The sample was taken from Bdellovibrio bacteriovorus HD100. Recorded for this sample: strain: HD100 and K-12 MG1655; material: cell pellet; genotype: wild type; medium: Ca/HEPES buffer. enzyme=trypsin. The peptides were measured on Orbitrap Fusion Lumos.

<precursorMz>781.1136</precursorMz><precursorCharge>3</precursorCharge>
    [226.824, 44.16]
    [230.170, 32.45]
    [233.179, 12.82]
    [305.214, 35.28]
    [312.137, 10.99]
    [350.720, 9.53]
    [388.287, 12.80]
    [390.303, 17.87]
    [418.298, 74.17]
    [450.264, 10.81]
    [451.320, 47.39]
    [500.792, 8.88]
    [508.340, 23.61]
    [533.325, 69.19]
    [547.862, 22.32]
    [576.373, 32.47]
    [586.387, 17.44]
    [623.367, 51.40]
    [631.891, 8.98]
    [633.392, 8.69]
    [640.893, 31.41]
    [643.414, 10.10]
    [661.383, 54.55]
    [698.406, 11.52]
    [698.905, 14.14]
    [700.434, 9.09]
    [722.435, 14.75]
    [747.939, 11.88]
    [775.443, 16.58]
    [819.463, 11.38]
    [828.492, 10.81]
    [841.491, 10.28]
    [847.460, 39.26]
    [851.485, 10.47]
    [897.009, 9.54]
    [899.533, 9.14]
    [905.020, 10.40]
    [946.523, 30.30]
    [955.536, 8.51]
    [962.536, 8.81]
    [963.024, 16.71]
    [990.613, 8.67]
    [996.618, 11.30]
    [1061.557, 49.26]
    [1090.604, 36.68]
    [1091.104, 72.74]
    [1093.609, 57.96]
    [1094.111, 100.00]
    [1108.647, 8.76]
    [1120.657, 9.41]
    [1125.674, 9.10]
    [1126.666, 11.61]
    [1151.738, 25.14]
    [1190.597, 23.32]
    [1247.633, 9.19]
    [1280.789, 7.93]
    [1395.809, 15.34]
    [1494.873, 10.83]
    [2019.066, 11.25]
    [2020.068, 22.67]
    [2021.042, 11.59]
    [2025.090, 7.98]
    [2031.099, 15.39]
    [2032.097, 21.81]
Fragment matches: {"451.320": "y1 +K[+304.2071]", "547.862": "y4++ +PNK[+304.2071]", "1151.738": "y5 +G", "576.373": "y5++", "1280.789": "y6 +E", "640.893": "y6++", "1395.809": "y7 +D", "698.406": "y7++", "1494.873": "y8 +V", "747.939": "y8++", "905.020": "y10++ +QW", "418.298": "b1 +[+304.2071]-I", "533.325": "b2 +D", "661.383": "b3 +Q", "847.460": "b4 +W", "946.523": "b5 +V", "1061.557": "b6 +D", "1190.597": "b7 +E", "1247.633": "b8 +G", "631.891": "y6-H2O++", "390.303": "a1", "633.392": "a3", "819.463": "a4", "775.443": "p-NH3+++", "305.214": "cleaved tag", "698.905": "y7++ iso1"}
Best match: [+304.2071]-IDQWVDEGPNK[+304.2071]K[+304.2071]
Confidence: almost certain, 99%
PTMs: a TMTpro tag on the N-terminus, a TMTpro tag on K11 and a TMTpro tag on K12
Formula: C87[13C]21H172N20[15N]6O30
Precursor error: -3.0 ppm
Matched intensity: 47%
Taxon: Bdellovibrio bacteriovorus
Observed mass: 2340.319 Da
Residues whose order the peaks leave open: P9-K11